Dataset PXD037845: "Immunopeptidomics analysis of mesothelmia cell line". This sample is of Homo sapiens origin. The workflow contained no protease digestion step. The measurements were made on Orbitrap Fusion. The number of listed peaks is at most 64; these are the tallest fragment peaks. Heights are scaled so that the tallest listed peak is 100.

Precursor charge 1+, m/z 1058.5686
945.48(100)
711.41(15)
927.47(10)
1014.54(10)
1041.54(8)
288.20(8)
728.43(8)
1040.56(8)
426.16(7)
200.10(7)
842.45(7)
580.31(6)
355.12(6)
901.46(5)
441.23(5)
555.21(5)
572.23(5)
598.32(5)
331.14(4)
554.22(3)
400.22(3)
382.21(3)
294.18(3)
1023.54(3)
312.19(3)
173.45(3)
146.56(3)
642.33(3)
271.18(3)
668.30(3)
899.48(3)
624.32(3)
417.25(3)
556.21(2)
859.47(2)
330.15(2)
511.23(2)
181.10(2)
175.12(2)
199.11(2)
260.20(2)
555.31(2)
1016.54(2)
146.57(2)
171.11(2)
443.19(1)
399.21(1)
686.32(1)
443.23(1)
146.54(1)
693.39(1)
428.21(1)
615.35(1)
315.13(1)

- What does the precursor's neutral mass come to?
  1057.561 Da, found by subtracting 1.00728 from the m/z and multiplying the difference by 1.

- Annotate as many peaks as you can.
  288.20  y2
417.25  y3
728.43  y6
859.47  y7
200.10  b2
331.14  b3
642.33  b6
927.47  b8
711.41  y6-NH3
842.45  y7-NH3
511.23  b5-H2O
624.32  b6-H2O
899.48  a8
1040.56  precursor-H2O
1041.54  precursor-NH3
294.18  internal PTI-H2O
312.19  internal PTI
330.15  internal MPT
441.23  internal PTIE
443.23  internal MPTI

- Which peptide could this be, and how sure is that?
  AQMPTIERL
P(correct): 0.99

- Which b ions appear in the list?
  b2, b3, b6 and b8.

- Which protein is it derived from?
  Caspase-4 (CASP4, P49662), residues 357 to 365.

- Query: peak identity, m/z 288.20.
  The ion at m/z 288.20 is y2, corresponding to the last 2 residues (RL), charge 1+.